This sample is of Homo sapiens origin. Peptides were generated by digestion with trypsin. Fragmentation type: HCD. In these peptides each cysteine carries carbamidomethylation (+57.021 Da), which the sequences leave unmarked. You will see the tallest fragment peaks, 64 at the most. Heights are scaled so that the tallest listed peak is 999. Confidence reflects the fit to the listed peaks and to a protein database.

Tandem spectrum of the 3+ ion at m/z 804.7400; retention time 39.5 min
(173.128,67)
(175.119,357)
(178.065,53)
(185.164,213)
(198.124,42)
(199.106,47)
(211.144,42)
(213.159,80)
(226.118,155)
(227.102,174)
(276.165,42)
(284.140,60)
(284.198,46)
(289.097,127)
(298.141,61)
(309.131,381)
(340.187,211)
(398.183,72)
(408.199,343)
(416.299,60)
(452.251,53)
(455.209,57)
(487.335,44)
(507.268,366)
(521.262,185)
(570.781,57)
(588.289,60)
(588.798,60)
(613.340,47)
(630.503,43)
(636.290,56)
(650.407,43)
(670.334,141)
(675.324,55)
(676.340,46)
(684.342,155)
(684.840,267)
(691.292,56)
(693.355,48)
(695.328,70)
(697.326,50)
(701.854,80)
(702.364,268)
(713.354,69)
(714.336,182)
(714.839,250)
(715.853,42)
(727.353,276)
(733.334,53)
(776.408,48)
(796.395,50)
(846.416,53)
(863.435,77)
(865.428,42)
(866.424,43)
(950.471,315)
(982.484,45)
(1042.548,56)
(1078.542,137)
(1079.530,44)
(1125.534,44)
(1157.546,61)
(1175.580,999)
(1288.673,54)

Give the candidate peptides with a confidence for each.
[+43.0058]-QHVVYGPWNLPQSSYSHLTR [good]

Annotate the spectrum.
y(1) 175.119; y(2) 276.165; y(5) 613.340; y(6) 776.408; y(7) 863.435; y(8) 950.471; y(9) 1078.542; y(10) 1175.580; y(10)^2 588.289; y(11) 1288.673; y(12)^2 701.854; b(2) 309.131; b(3) 408.199; b(4) 507.268; b(5) 670.334; b(6) 727.353; y(7)-NH3 846.416; y(12)-NH3^2 693.355; int. PQ-CO 198.124; int. LP 211.144; int. PQ 226.118; int. PW 284.140; int. PWN 398.183